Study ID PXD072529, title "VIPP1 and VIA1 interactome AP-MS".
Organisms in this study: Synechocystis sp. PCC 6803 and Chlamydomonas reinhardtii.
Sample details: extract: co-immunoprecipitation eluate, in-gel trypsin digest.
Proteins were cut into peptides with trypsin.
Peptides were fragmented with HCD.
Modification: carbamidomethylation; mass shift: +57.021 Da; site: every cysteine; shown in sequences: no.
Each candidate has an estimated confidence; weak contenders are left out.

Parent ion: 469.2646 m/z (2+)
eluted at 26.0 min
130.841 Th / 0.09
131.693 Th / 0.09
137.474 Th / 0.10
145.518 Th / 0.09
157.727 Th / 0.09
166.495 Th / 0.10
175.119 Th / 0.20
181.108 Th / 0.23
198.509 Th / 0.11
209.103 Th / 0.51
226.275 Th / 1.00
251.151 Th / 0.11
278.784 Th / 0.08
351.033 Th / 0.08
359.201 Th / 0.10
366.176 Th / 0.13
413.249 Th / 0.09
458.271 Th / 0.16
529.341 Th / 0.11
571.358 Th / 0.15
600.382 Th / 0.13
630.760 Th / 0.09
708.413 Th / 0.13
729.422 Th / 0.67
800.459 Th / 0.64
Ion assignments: {"y1": 175.119, "y5": 529.341, "y6": 600.382, "y7": 729.422, "y8": 800.459, "b2": 209.103, "y4-NH3": 413.249, "a2": 181.108}
Likeliest peptide: HAEAVAALR
Confidence: firm
Modified residues: none
Theoretical neutral mass: 936.5141 Da
Precursor error: +0.6 ppm
Explained intensity: 49%
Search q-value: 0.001
Precursor neutral mass: 936.515 Da